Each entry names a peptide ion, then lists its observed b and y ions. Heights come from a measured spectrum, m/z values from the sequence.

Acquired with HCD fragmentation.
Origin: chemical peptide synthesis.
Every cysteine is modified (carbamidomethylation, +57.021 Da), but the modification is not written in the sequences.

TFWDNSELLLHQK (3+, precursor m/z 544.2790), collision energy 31
1196.627[39] = y10, 1081.600[35] = y9, 967.557[35] = y8
880.525[26] = y7, 765.391[9] = y12++, 751.482[57] = y6
691.857[100] = y11++, 638.398[70] = y5, 598.817[65] = y10++
541.304[22] = y9++, 525.314[65] = y4, 412.230[65] = y3
319.703[9] = y5++, 275.171[30] = y2, 249.123[61] = b2
147.113[22] = y1

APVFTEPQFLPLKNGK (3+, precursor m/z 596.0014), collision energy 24
1017.504[20] = b9, 916.561[5] = y8, 870.436[20] = b8
857.980[10] = y15++, 809.454[80] = y14++, 769.493[5] = y7
759.919[100] = y13++, 686.385[50] = y12++, 656.409[75] = y6
645.324[10] = b6, 635.861[10] = y11++, 571.340[35] = y10++
415.234[10] = b4, 385.250[5] = y7++, 328.708[20] = y6++
268.166[20] = b3, 169.097[30] = b2

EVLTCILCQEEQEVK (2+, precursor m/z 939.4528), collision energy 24
1731.793[2] = b14, 1649.787[4] = y13, 1632.724[3] = b13
1536.703[20] = y12, 1503.682[4] = b12, 1435.656[31] = y11
1375.623[4] = b11, 1275.625[36] = y10, 1246.581[5] = b10
1162.541[100] = y9, 1117.538[4] = b9, 1049.457[98] = y8
989.479[7] = b8, 889.426[32] = y7, 829.449[22] = b7
825.397[38] = y13++, 768.855[33] = y12++, 761.368[25] = y6
718.331[16] = y11++, 716.365[29] = b6, 638.316[2] = y10++
632.325[19] = y5, 603.281[17] = b5, 503.282[17] = y4
443.250[18] = b4, 375.224[17] = y3, 342.202[21] = b3
246.181[18] = y2, 229.118[31] = b2, 147.113[28] = y1

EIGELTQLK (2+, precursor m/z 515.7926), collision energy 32
901.535[2] = y8, 788.451[100] = y7, 731.430[10] = y6
602.387[67] = y5, 489.303[55] = y4, 388.255[12] = y3
301.697[2] = y5++, 300.155[11] = b3, 260.197[18] = y2
243.134[12] = b2, 147.113[12] = y1

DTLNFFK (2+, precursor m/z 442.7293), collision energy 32
769.424[4] = y6, 668.377[84] = y5, 591.277[2] = b5
555.293[89] = y4, 444.209[2] = b4, 441.250[50] = y3
334.692[2] = y5++, 294.181[100] = y2, 217.082[51] = b2
147.113[48] = y1

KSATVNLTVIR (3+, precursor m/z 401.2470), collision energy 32
715.446[10] = y6, 714.414[5] = b7, 601.403[17] = y5
601.330[20] = b6, 488.319[100] = y4, 487.287[22] = b5
388.219[23] = b4, 387.271[85] = y3, 288.203[36] = y2
287.171[4] = b3, 244.663[1] = y4++, 216.134[3] = b2
194.139[3] = y3++, 175.119[39] = y1